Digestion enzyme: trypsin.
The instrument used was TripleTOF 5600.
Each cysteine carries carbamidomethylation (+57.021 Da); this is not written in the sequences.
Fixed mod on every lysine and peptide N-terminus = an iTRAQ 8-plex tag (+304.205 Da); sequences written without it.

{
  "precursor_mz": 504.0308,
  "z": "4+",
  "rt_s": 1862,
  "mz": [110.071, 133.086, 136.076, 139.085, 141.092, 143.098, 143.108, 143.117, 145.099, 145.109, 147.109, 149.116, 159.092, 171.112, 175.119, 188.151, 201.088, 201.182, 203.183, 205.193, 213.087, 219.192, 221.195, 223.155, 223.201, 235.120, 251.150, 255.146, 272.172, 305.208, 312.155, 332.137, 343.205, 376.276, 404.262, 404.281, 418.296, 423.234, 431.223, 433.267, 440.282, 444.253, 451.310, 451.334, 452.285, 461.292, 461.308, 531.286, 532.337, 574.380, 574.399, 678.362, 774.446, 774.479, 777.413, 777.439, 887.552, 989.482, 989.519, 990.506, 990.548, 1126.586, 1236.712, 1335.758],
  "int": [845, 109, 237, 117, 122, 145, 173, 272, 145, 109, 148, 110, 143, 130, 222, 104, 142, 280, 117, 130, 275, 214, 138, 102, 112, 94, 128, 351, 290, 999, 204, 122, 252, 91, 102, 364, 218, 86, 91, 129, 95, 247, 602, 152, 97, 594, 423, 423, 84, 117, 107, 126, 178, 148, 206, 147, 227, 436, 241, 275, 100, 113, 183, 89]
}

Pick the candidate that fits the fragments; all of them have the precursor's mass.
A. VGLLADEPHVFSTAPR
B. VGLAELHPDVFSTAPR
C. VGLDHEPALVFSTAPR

B fits best. Ion types: b and y; matched: 12 for A, 16 for B and 12 for C.

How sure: 99%
Labelled peaks:
| m/z | ion |
|---|---|
| 110.071 | immonium H |
| 175.119 | y1 |
| 255.146 | y2-NH3 |
| 272.172 | y2 |
| 312.155 | int PDV |
| 343.205 | y3 |
| 404.281 | b1 |
| 444.253 | y4 |
| 461.308 | b2 |
| 531.286 | y5 |
| 574.380 | b3 |
| 678.362 | y6 |
| 774.479 | b5 |
| 777.413 | y7 |
| 887.552 | b6 |
| 989.519 | y9 |
| 1126.586 | y10 |
| 1236.712 | b9 |
| 1335.758 | b10 |